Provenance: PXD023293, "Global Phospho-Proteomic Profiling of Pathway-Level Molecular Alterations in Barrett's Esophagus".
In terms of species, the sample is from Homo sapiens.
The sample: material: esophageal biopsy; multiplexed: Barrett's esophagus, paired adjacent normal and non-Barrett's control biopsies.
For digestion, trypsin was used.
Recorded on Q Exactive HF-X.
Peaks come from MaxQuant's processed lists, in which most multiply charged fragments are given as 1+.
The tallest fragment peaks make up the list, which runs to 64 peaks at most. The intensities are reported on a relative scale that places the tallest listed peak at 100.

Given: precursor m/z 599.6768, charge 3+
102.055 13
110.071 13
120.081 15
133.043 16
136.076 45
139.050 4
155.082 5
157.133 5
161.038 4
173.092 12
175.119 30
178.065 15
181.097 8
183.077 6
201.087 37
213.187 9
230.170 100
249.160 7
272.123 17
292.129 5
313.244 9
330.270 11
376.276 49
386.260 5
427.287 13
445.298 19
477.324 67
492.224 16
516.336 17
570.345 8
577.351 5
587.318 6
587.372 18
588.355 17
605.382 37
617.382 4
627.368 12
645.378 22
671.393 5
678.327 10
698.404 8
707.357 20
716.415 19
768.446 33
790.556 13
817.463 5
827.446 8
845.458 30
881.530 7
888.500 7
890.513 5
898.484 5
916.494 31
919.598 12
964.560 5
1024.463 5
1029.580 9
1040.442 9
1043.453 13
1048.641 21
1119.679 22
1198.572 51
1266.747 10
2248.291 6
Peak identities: 376.28 -> y1 | 477.32 -> y2 | 605.38 -> y3 | 768.45 -> y4 | 881.53 -> y5 | 445.30 -> b2 | 516.34 -> b3 | 645.38 -> b4 | 716.42 -> b5 | 845.46 -> b6 | 916.49 -> b7 | 1029.58 -> b8 | 587.37 -> y3-H2O | 588.36 -> y3-NH3 | 427.29 -> b2-H2O | 627.37 -> b4-H2O | 698.40 -> b5-H2O | 827.45 -> b6-H2O | 898.48 -> b7-H2O | 617.38 -> a4 | 817.46 -> a6 | 888.50 -> a7 | 173.09 -> internal AE-CO | 183.08 -> internal AE-H2O | 201.09 -> internal AE | 272.12 -> internal AEA | 292.13 -> internal YQ | 102.06 -> E immonium | 136.08 -> Y immonium | 230.17 -> tag ion
Shortlist:
- SK[+229.1629]AEAEALYQTK[+229.1629] (prob. 99%)
Modified residues: a TMT 6/10/11-plex tag on K2 and a TMT 6/10/11-plex tag on K12; Calculated mass: 1796.0086 Da; Precursor error: +0.0 ppm; Explained intensity: 63%; Bonds covered: 10 of 11; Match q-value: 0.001; Order not fixed by the main ion series: S1-K2